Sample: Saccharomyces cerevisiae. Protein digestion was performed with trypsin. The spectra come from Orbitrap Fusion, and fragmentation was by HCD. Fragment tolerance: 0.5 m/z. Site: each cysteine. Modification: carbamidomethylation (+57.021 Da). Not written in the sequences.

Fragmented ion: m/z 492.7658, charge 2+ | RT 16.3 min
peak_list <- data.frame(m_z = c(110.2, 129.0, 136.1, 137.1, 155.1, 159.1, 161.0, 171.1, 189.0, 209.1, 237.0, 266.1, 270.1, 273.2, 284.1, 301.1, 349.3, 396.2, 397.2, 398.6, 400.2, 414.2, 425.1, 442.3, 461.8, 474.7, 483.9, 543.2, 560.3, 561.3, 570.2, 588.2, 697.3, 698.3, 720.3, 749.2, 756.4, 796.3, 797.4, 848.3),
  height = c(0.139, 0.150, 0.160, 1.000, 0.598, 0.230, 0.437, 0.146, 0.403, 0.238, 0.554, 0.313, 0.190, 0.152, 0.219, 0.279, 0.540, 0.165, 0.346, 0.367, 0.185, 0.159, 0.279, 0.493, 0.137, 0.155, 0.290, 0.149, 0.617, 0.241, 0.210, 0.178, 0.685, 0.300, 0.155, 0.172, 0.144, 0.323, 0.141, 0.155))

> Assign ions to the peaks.
ion	m/z
imm(Y)	136.1
y1-H2O	137.1
y1	155.1
a2	161.0
b2-H2O	171.1
b2	189.0
y2-H2O	266.1
b3-H2O	270.1
y2	284.1
y5²⁺	349.3
y3	397.2
y6²⁺	398.6
b4	425.1
y7²⁺	442.3
parent-H2O²⁺	483.9
y4-NH3	543.2
y4	560.3
y4 iso1	561.3
b5-H2O	570.2
b5	588.2
y5	697.3
y5 iso1	698.3
y6	796.3
y6 iso1	797.4

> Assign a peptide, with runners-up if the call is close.
#1 TSVHYLEK[Label:13C(6)15N(2)] (confidence 99%)

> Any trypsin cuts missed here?
No, none.

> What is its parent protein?
Importin subunit beta-4 (KAP123, P40069), residues 523 to 530.